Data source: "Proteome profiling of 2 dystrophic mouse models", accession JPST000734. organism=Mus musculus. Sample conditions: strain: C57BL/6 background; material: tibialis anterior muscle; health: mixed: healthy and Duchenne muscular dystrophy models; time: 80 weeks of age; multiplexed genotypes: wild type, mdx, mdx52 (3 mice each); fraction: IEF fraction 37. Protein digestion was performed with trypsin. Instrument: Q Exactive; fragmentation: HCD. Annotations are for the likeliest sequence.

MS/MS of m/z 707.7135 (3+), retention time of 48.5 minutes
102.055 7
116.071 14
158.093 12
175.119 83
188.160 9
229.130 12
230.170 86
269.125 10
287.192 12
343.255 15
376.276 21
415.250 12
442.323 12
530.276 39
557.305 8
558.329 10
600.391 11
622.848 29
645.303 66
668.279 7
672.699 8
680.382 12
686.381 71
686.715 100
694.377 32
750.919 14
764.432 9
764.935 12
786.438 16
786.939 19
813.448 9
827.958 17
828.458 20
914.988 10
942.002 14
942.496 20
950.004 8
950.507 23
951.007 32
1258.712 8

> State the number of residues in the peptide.
The peptide has 14 residues.

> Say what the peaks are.
imm E at 102.055, y1-17 at 158.093, y1 at 175.119, intact tag at 230.170, b1 at 287.192, b2 at 415.250, y5-64 at 557.305, int. LK(+229.16)E at 600.391, prec-64(3+) at 686.381, prec-64(3+) iso1 at 686.715, b8(2+) at 694.377, b9(2+) at 750.919, b10(2+) at 786.438, b10(2+) iso1 at 786.939, b7 at 1258.712

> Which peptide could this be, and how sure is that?
(+229.16)-GQEDLK(+229.16)EQ(+0.98)LAM(+15.99)VER
Conf.: strong, 90%

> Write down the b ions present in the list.
b1, b2, b7, b8, b9 and b10.

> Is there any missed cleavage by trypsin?
The peptide has 1, after K6.